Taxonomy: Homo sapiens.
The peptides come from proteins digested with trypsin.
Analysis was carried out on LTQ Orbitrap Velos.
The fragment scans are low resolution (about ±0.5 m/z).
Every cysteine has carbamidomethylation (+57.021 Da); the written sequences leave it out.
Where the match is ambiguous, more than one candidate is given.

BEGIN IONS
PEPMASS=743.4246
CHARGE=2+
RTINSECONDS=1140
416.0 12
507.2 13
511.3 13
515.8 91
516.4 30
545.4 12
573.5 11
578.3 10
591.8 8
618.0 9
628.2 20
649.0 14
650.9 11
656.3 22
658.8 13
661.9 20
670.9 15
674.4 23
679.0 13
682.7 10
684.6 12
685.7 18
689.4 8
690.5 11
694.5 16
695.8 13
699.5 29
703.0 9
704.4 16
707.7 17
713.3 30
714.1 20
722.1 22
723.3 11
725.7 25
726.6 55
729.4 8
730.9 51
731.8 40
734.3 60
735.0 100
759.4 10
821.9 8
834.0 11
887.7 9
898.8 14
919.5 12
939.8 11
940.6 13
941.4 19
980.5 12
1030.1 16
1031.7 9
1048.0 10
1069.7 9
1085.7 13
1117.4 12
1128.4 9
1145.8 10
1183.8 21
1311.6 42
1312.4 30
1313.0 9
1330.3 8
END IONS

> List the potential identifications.
1. VKLDAEREKLER, 0.99

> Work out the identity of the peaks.
545.4 -> y4+ | 674.4 -> y5+ | 515.8 -> y8++ | 573.5 -> y9++ | 941.4 -> b8+ | 1311.6 -> b11+ | 1128.4 -> y9-NH3+ | 734.3 -> precursor-H2O++ | 1312.4 -> b11+ isotope